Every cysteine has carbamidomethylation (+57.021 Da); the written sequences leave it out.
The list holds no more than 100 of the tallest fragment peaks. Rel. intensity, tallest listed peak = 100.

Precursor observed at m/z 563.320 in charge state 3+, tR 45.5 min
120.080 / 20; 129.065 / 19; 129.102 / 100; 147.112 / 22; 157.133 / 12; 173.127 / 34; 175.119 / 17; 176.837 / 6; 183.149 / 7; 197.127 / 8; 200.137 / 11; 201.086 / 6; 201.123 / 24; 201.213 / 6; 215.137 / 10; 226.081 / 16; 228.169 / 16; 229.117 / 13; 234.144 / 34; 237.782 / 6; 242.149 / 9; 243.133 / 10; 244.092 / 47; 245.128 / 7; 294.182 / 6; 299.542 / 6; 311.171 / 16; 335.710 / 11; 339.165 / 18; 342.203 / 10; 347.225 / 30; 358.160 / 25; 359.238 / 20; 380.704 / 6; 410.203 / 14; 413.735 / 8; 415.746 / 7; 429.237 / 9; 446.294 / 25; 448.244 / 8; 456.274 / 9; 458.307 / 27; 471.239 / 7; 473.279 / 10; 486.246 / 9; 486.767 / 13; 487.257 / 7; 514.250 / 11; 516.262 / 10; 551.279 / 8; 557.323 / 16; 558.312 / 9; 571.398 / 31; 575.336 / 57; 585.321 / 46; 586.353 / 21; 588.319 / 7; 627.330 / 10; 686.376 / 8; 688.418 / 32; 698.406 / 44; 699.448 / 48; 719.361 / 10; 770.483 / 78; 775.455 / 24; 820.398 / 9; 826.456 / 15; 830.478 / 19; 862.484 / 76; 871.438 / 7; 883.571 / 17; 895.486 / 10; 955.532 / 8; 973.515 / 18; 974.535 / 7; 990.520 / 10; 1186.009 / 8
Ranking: {"VKIDELQSSIEVLSK": "99%"}
Modifications: none
Elemental formula: C74H130N18O26
Matched intensity: 47%
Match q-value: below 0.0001
From protein: HoloCentric chromosome binding Protein (hcp-1, O76447)
Position in protein: 635-649
Taxon: Caenorhabditis elegans
Precursor neutral mass: 1686.938 Da
Order not fixed by the main ion series: V1-K2, I3-D4
Fragment annotation: 129.102: y1-H2O, 147.112: y1, 215.137: y4-NH3++, 228.169: b2, 234.144: y2, 335.710: y6-H2O++, 342.203: int IEV, 347.225: y3, 358.160: int IDE, 413.735: b7++, 446.294: y4, 448.244: b8-H2O++, 456.274: b4, 471.239: int IDEL, 486.767: y9-H2O++, 487.257: y9-NH3++, 557.323: a5, 558.312: y5-NH3, 575.336: y5, 585.321: b5, 688.418: y6, 698.406: b6, 775.455: y7, 826.456: b7, 862.484: y8, 895.486: b8-H2O, 973.515: y9-NH3

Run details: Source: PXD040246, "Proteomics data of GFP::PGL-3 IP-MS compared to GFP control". Organism: Caenorhabditis elegans. The sample: material: embryos; treatment: heat stress (26 °C); extract: GFP-Trap immunoprecipitation. The digest was prepared with trypsin. MS2 spectra: HCD, acquired on Orbitrap Exploris 480.